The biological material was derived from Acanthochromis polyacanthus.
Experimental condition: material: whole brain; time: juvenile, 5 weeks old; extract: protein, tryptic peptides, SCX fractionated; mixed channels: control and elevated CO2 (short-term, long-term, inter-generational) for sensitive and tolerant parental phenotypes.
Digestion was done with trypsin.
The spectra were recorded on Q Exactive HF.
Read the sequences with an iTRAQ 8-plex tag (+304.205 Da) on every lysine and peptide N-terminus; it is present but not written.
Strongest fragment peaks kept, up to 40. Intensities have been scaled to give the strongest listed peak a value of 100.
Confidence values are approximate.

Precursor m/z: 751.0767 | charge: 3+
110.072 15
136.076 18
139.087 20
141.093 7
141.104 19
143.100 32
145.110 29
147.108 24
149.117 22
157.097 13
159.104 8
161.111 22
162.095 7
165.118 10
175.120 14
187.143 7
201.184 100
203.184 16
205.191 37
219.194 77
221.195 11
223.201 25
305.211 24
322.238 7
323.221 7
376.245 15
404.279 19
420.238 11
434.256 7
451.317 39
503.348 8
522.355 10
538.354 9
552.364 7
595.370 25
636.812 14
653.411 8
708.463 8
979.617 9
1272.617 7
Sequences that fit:
1. DREGFFTN[+0.9840]GLTLGSK - 0.85
Explained intensity: 19%
Bonds covered: 6 of 14
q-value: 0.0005
Stretches of unproven order: R2-N8, G9-T11
Ions assigned:
tag ion: 305.21
b(1): 420.24
y(1): 451.32
y(2): 538.35
y(3): 595.37
b(8)(2+): 636.81
y(4): 708.46
y(7): 979.62
b(8): 1272.62